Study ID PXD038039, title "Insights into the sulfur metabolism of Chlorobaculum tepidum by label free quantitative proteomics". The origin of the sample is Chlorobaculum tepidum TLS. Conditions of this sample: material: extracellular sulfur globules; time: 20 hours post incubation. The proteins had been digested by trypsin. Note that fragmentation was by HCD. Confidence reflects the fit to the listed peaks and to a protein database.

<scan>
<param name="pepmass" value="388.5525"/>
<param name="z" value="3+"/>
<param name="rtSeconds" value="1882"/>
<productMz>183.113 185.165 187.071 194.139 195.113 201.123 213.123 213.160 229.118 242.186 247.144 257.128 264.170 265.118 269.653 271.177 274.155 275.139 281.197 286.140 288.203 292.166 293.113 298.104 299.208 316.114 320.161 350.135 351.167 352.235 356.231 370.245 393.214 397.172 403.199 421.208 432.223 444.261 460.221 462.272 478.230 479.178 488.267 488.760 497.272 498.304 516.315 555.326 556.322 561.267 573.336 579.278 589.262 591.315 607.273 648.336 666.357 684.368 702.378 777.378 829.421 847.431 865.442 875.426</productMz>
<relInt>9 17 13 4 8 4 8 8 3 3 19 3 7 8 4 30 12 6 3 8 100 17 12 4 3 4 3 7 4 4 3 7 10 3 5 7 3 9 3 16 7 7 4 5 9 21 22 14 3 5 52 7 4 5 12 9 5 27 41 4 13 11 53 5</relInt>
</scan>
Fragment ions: 288.203 [y2+] | 194.139 [y3++] | 516.315 [y4+] | 573.336 [y5+] | 702.378 [y6+] | 865.442 [y7+] | 497.272 [y8++] | 299.208 [b3+] | 462.272 [b4+] | 591.315 [b5+] | 648.336 [b6+] | 777.378 [b7+] | 271.177 [y2-NH3+] | 370.245 [y3-NH3+] | 498.304 [y4-H2O+] | 555.326 [y5-H2O+] | 684.368 [y6-H2O+] | 847.431 [y7-H2O+] | 488.267 [y8-H2O++] | 488.760 [y8-NH3++] | 281.197 [b3-H2O+] | 444.261 [b4-H2O+] | 185.165 [int. VI-CO] | 187.071 [int. EG] | 201.123 [int. EV-CO] | 213.160 [int. VI] | 229.118 [int. EV] | 242.186 [int. IK] | 264.170 [int. KY-CO] | 265.118 [int. YE-CO] | 286.140 [int. GEV] | 292.166 [int. KY] | 293.113 [int. YE] | 298.104 [int. EGE-H2O] | 316.114 [int. EGE] | 350.135 [int. YEG] | 403.199 [int. KYE-H2O] | 421.208 [int. KYE] | 478.230 [int. KYEG] | 479.178 [int. YEGE]
Putative peptide: GIKYEGEVIR 0.99
Modified residues: none | Chemical formula: C52H86N14O16 | Theoretical neutral mass: 1162.6346 Da | Bonds covered: 7 of 9 | Measured neutral mass: 1162.636 Da | Residues whose order the peaks leave open: G1-I2, I9-R10